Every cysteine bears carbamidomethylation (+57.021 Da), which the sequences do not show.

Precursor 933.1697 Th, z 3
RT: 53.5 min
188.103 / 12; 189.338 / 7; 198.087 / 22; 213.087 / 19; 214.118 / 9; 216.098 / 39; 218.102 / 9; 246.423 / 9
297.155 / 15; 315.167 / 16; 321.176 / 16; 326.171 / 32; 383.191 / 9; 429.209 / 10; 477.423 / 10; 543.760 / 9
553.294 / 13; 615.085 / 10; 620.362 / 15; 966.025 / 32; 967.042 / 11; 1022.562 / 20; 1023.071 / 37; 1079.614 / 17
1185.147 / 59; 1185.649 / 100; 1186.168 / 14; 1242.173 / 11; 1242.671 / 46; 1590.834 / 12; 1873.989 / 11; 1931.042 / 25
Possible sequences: {"NTVNPDIIGGLIVEVGDRTVDLSVSSK": "90%"}
Mods: none; Share of listed intensity explained: 76%; Backbone bonds with an ion: 8 of 26; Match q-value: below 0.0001; Precursor neutral mass: 2796.487 Da; Order not fixed by the main ion series: N1-T2, P5-I7, G9-I12, V13-D21, L22-V24, S25-K27
Fragment ions: 188.10 a2, 198.09 b2-H2O, 213.09 PD internal, 214.12 VN internal, 216.10 b2, 297.16 b3-H2O, 315.17 b3, 321.18 y3, 326.17 PDI internal, 429.21 b4, 553.29 PDIIGG internal, 620.36 y6, 966.03 y19++, 1022.56 y20++, 1023.07 y20++ isotope, 1185.15 y23++, 1185.65 y23++ isotope, 1242.17 y24++, 1590.83 y15, 1931.04 y19

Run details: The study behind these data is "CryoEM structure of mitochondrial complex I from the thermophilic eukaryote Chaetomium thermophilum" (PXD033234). The material is from Thermochaetoides thermophila. Sample details: material: purified mitochondrial complex I. Digestion of the proteins employed trypsin. The fragmentation method was HCD, and the measurements were made on Orbitrap Fusion Lumos.